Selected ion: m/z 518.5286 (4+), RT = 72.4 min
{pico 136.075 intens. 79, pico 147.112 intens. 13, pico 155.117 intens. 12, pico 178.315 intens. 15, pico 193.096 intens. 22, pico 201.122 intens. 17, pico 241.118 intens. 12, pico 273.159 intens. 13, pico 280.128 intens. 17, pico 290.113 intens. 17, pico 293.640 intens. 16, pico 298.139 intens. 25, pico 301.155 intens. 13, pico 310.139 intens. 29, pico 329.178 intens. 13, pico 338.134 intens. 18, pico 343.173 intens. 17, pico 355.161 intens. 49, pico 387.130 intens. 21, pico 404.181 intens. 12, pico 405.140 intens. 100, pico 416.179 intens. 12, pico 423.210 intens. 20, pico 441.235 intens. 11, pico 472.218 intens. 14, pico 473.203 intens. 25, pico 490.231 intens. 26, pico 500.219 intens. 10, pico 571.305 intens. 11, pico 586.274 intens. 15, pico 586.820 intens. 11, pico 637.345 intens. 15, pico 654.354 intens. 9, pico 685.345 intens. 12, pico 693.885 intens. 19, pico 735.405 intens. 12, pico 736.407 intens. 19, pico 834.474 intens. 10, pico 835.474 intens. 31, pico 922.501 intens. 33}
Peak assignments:
147.112  y1 +K
654.354  y6
586.820  y10++
637.345  y11++ +T
693.885  y12++ +L
423.210  b3 +REH
586.274  b4 +Y
293.640  b4++
685.345  b5 +V
343.173  b5++
571.305  b9++
201.122  y2-NH3
441.235  b7-H2O++
136.075  imm(Y)
Proposed sequence: REHYVLTLEYLDHIAAK
P(correct): 99%
Competing matches: n/a
Modified residues: none | Calculated monoisotopic mass: 2070.0898 Da | Precursor mass error: -2.2 ppm | Backbone bonds with an ion: 8 of 16 | Residues the ladder does not order: R1-H3, L8-E9, Y10-L11, D12-A16

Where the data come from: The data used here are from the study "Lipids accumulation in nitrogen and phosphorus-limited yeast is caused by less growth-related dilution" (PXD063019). Species in the dataset: Yarrowia lipolytica and Rhodotorula toruloides. Conditions of this sample: strain: IFO0880; material: cells; method: label-free data-dependent acquisition, Orbitrap Fusion Lumos. The protease used was trypsin. Ion dissociation was performed by HCD.